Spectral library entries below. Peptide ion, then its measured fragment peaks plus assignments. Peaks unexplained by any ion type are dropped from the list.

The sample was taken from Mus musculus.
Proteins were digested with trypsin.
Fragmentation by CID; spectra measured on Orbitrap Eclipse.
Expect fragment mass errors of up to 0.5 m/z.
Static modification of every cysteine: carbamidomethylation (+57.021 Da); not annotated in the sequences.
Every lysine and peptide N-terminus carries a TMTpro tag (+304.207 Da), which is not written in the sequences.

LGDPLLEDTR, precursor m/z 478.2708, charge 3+
pic 276.19 intensité 68 <y2>
pic 317.30 intensité 289 <y5++>
pic 344.37 intensité 348 <b4++>
pic 391.10 intensité 148 <y3>
pic 400.88 intensité 540 <b5++>
pic 422.29 intensité 267 <y7++>
pic 457.41 intensité 999 <b6++>
pic 502.30 intensité 43 <y4-H2O>
pic 520.22 intensité 568 <y4>
pic 521.76 intensité 298 <b7++>
pic 590.39 intensité 195 <b3>
pic 591.48 intensité 23 <b3 isotope>
pic 633.44 intensité 548 <y5>
pic 634.54 intensité 51 <y5 isotope>
pic 687.43 intensité 144 <b4>
pic 688.63 intensité 35 <b4 isotope>
pic 800.60 intensité 333 <b5>
Confidence in the match: high, 99%

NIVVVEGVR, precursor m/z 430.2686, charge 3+
pic 274.35 intensité 35 <y2>
pic 280.25 intensité 174 <y5++>
pic 316.26 intensité 999 <b3++>
pic 329.85 intensité 416 <y6++>
pic 331.27 intensité 385 <y3>
pic 365.93 intensité 621 <b4++>
pic 379.46 intensité 72 <y7++>
pic 415.46 intensité 698 <b5++>
pic 460.27 intensité 275 <y4>
pic 461.24 intensité 55 <y4 isotope>
pic 479.91 intensité 473 <b6++>
pic 508.47 intensité 60 <b7++>
pic 532.39 intensité 516 <b2>
pic 533.45 intensité 60 <b2 isotope>
pic 557.92 intensité 32 <b8++>
pic 559.29 intensité 400 <y5>
pic 560.31 intensité 64 <y5 isotope>
pic 631.59 intensité 427 <b3>
pic 658.41 intensité 871 <y6>
pic 659.58 intensité 110 <y6 isotope>
pic 730.54 intensité 161 <b4>
pic 731.60 intensité 36 <b4 isotope>
Confidence in the match: high, 99%

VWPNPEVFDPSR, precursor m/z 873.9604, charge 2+
pic 359.16 intensité 999 <y3>
pic 360.22 intensité 278 <y3 isotope>
pic 376.27 intensité 139 <a1>
pic 404.31 intensité 829 <b1>
pic 405.41 intensité 166 <b1 isotope>
pic 590.44 intensité 696 <b2>
pic 591.41 intensité 231 <b2 isotope>
pic 720.31 intensité 225 <y6>
pic 801.38 intensité 229 <b4>
pic 1027.56 intensité 123 <b6>
pic 1126.79 intensité 127 <b7>
pic 1157.66 intensité 527 <y10>
pic 1343.73 intensité 370 <y11>
pic 1388.81 intensité 798 <b9>
pic 1572.71 intensité 135 <b11>
Confidence in the match: high, 99%